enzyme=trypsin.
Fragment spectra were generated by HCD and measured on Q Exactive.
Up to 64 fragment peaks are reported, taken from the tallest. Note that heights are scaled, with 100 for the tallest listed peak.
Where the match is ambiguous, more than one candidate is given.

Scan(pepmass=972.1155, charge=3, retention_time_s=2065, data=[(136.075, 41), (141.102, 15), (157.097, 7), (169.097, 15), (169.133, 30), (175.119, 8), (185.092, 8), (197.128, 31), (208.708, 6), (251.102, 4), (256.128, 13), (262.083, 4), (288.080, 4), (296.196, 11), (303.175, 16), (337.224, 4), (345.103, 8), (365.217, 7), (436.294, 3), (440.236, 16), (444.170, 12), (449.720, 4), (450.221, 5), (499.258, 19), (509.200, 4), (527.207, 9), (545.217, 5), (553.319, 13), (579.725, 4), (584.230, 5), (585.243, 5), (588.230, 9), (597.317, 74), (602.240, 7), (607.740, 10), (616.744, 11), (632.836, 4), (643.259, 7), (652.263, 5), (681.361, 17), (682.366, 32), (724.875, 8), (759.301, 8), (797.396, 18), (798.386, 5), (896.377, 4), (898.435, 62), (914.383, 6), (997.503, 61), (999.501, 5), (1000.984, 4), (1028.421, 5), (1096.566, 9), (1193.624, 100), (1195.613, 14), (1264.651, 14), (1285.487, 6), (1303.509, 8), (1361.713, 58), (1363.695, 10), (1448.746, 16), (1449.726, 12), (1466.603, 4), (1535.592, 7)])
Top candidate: VGDGDTGPNTGGM(+15.99)GAYSPAPVVTDEIHQR (confidence 0.99)
Share of listed intensity explained: 86% | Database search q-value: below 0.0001 | Measured neutral mass: 2913.325 Da
Fragment annotation: y10 = 1193.62; y10++ = 597.32; y7 = 898.44; y8 = 997.50; y12 = 1361.71; imm(Y) = 136.08; y5 = 682.37; internal-PV = 197.13; internal-PV-CO = 169.13; y8++ = 499.26; y6 = 797.40; y12++ = 681.36; y13 = 1448.75; y2 = 303.18; y3 = 440.24; internal-PA-CO = 141.10; internal-PA = 169.10; y11 = 1264.65; internal-TGP = 256.13; y4 = 553.32; b5 = 444.17; internal-PVV = 296.20; y9 = 1096.57; b6-H2O = 527.21; internal-GDGD = 345.10; y13++ = 724.88; b15 = 1303.51; y1 = 175.12; internal-SP = 185.09; b7 = 602.24; internal-PAPV = 365.22; b17-H2O = 1535.59; b2 = 157.10; b10 = 914.38; b7-H2O = 584.23; b6 = 545.22; b12 = 1028.42; y11++ = 632.84; internal-YS = 251.10; internal-GGM(+15.99) = 262.08; b16 = 1466.60; y19++ = 1000.98; internal-DGD = 288.08; y7++ = 449.72; b10-H2O = 896.38